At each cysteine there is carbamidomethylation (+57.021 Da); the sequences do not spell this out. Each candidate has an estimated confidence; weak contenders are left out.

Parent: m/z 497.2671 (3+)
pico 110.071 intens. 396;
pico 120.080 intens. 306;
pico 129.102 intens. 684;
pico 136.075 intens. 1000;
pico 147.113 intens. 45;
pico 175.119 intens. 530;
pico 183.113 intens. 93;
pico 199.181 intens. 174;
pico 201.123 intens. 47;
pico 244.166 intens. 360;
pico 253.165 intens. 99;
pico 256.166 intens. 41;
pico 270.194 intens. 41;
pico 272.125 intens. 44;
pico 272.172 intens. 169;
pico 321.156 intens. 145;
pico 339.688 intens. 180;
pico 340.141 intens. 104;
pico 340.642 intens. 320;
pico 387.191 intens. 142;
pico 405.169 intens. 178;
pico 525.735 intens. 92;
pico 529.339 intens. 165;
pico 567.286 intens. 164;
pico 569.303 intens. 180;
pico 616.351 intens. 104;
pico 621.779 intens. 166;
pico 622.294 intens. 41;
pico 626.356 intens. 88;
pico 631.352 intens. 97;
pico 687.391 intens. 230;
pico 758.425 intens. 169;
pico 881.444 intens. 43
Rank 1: KSPQQYAACVLPK
Confidence: firm
Close rivals: none close
Formula: C66H108N18O19S
Error: +2.4 ppm
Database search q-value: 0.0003
Source protein: Lipoprotein (PP_3014, Q88II5)
Residues: 43-55
Assigned peaks: 129.102: y1-18, 136.075: Imm-Y, 147.113: y1, 244.166: y2, 569.303: b5, 616.351: y5, 687.391: y6, 758.425: y7

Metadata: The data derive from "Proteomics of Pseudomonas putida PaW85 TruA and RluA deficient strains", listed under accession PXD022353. In terms of species, the sample is from Pseudomonas putida KT2440. The sample: strain: PaW85 (KT2440 isogenic); material: whole cells; genotype: rluA deletion; medium: M9 glucose + casamino acids; time: mid-log phase. The proteins underwent trypsin digestion. Acquisition instrument: LTQ Orbitrap XL.